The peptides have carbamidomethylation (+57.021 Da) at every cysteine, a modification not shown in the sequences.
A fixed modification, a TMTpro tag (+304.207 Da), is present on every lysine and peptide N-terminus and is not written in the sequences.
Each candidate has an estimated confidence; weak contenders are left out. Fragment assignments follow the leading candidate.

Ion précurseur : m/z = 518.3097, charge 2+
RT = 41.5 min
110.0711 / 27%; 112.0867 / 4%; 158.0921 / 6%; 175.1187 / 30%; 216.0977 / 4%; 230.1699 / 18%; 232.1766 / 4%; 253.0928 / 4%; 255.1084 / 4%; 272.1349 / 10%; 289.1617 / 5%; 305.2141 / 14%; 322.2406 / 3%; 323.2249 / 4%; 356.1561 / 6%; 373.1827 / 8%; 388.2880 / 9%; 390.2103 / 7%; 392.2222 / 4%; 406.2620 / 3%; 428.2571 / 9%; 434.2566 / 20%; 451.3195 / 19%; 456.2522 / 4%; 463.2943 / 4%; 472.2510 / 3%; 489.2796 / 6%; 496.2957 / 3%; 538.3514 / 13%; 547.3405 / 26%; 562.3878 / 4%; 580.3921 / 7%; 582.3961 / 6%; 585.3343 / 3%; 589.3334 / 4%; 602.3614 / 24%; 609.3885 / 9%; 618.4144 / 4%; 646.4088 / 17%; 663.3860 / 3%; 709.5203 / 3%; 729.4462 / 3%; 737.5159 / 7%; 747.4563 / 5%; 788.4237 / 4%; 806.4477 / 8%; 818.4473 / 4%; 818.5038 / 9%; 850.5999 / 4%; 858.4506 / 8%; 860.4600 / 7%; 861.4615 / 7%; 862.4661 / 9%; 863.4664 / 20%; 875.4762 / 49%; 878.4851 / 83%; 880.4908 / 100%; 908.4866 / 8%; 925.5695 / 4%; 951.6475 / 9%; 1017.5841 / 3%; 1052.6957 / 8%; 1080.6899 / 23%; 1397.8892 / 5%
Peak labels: 547.3405 -> b2; 602.3614 -> y6; 434.2566 -> b1; 646.4088 -> b3; 305.2141 -> tag ion; 373.1827 -> y4-17; 390.2103 -> y4; 489.2796 -> y5; 112.0867 -> R-17 immonium; 618.4144 -> a3; 585.3343 -> y6-17; 406.2620 -> a1; 472.2510 -> y5-17
ID: ELVGRAS (80%)
Observed mass: 1034.605 Da

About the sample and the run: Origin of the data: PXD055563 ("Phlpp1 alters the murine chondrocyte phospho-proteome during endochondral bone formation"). The sample is from Mus musculus. Protease: trypsin. Spectra were acquired on Orbitrap Fusion Lumos.